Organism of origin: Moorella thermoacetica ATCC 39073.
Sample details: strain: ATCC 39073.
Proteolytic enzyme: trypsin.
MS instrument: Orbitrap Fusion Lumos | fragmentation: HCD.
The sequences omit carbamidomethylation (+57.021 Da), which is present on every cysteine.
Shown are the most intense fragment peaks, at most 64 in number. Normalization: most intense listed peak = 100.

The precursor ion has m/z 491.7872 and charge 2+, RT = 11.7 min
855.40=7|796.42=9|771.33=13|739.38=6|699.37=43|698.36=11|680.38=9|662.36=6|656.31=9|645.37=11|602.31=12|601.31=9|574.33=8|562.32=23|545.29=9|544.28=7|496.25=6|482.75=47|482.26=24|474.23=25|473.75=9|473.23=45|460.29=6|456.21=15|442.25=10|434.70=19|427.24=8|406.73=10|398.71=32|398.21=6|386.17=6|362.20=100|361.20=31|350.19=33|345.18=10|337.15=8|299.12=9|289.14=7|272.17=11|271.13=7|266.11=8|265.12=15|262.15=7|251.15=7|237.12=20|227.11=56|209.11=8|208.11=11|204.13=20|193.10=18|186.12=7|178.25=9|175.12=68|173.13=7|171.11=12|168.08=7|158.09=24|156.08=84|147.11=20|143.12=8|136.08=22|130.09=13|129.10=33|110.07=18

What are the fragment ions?
y1 +K at 147.11; y2 +G at 204.13; y6 at 562.32; y7 +H at 699.37; y7²⁺ at 350.19; y8²⁺ +L at 406.73; y9²⁺ +A at 442.25; b2 +VA at 171.11; b7 at 680.38; y1-H2O at 129.10; y1-NH3 at 130.09; y2-H2O at 186.12; y6-NH3 at 545.29; b7-H2O at 662.36; a2 at 143.12; imm. H at 110.07

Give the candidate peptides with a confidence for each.
- VALHSTAVGK - confident, 99%

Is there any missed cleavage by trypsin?
No missed cleavages.